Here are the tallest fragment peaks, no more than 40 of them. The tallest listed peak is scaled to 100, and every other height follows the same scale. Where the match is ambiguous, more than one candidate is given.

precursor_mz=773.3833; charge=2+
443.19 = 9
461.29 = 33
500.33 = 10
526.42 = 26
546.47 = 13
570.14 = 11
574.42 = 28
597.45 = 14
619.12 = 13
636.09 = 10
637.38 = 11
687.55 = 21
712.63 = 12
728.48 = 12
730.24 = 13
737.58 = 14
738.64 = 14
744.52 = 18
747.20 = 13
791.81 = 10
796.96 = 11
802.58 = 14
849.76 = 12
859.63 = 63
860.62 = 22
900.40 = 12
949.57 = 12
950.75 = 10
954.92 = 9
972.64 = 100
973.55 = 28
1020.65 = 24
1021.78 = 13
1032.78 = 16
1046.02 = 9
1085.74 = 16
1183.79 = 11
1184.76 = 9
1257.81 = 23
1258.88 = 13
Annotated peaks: 526.42 (y(4)+), 597.45 (y(5)+), 744.52 (y(6)+), 859.63 (y(7)+), 972.64 (y(8)+), 1085.74 (y(9)+), 1257.81 (y(11)+), 461.29 (b(4)+), 574.42 (b(5)+), 687.55 (b(6)+), 802.58 (b(7)+), 949.57 (b(8)+), 1020.65 (b(9)+), 1183.79 (b(10)+), 546.47 (a(5)+), 860.62 (y(7)+ 13C), 973.55 (y(8)+ 13C), 1021.78 (b(9)+ 13C), 1184.76 (b(10)+ 13C), 1258.88 (y(11)+ 13C)
ID: (+42.01)-VFGDILDFAYTSR
Conf.: strong
Theoretical neutral mass: 1544.7511 Da | Precursor mass error: +0.6 ppm | Share of listed intensity explained: 68% | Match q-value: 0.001 | Protein's organism: Homo sapiens | Observed mass: 1544.752 Da | Stretches of unproven order: V1-F2, G3-D4, T11-R13

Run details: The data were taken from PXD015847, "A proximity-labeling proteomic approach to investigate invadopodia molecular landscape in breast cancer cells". The sample material stems from Homo sapiens. Proteolysis: trypsin. MS instrument: LTQ Orbitrap Velos. Fragment masses are of low resolution, good to about 0.5 m/z.